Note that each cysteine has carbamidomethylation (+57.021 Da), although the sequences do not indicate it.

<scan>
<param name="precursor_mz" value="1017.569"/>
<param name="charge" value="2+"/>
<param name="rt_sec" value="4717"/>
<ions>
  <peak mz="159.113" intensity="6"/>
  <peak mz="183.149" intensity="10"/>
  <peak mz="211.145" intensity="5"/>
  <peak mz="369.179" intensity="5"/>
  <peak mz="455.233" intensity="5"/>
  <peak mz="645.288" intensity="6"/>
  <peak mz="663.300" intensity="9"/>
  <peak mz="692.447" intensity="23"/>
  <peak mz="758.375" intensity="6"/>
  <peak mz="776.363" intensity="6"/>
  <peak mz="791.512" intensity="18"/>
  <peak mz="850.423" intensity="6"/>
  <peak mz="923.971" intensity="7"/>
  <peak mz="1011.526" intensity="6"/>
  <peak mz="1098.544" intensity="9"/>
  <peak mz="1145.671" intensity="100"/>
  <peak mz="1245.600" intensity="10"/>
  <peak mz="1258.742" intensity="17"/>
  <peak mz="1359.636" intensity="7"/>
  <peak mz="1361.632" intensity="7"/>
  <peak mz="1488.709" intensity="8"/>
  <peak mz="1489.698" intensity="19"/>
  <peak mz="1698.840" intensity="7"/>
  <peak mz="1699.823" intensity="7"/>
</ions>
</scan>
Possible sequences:
#1 DGLTFEIIPAADVPPLIPR (prob. 90%)
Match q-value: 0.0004 | Source protein: Hypothetical membrane protein (BruAb2_0639, Q577Y4) | Location: 677-695 | Residues whose order the peaks leave open: D1-E6, P9-D12, P14-R19
Peaks accounted for: 1145.671: y11; 692.447: y6; 791.512: y7; 183.149: internal IP-CO; 663.300: b6; 645.288: b6-H2O; 758.375: b7-H2O; 369.179: b4-H2O; 211.145: internal IP

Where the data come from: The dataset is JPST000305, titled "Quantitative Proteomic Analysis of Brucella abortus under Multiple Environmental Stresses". Species of origin: Brucella abortus. Sample conditions: strain: 104-M; material: cells. Digestion of the proteins employed trypsin. Which instrument? Q Exactive.